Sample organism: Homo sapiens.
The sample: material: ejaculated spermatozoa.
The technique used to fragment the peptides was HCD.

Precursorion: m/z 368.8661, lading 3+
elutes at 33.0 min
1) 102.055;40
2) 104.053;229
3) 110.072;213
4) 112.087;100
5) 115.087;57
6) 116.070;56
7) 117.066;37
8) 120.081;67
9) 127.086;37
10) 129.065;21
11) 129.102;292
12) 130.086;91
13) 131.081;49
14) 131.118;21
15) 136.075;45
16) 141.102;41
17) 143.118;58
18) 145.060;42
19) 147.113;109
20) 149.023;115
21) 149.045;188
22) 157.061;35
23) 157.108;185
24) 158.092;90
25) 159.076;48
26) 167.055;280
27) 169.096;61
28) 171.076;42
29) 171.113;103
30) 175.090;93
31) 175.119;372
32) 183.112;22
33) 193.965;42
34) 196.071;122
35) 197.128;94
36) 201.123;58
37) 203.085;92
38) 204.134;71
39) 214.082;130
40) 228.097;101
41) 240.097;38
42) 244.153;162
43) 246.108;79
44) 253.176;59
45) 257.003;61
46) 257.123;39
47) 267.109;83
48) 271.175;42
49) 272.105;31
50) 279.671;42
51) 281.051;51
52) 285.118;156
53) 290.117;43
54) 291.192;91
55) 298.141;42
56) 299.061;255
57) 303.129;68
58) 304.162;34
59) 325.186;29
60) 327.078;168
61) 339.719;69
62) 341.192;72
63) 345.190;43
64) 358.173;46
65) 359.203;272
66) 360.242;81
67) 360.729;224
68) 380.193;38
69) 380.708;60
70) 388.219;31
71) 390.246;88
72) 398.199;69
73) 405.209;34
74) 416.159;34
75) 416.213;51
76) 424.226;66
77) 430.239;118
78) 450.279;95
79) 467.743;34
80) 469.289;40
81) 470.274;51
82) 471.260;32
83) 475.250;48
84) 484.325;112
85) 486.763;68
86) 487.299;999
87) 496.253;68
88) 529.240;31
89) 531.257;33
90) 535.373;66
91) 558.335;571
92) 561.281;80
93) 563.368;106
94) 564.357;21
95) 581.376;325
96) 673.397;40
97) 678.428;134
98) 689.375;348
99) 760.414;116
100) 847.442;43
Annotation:
104.053	M immonium
112.087	R-NH3 immonium
129.102	y1-H2O
130.086	y1-NH3
143.118	a2
147.113	y1
171.113	b2
228.097	internal SSA-H2O
244.153	y4 2+
246.108	internal SSA
272.105	internal SAM-H2O
279.671	y5 2+
290.117	internal SAM
303.129	internal GSSA
341.192	internal PSR
345.190	y6 2+
380.708	y7 2+
388.219	a5
390.246	y3
398.199	b5-H2O
416.213	b5
424.226	y8 2+
467.743	y9 2+
469.289	y4-H2O
470.274	y4-NH3
487.299	y4
496.253	y10 2+
529.240	b6-H2O
558.335	y5
689.375	y6
760.414	y7
847.442	y8
Peptide matches:
1) LGSSAMAPSRK	99%
Molecular formula: C45H81N15O15S | Theoretical neutral mass: 1103.5757 Da | Precursor error: +0.7 ppm | Share of listed intensity explained: 41% | Bond coverage: 9 of 10 | Order taken from the database: S9-R10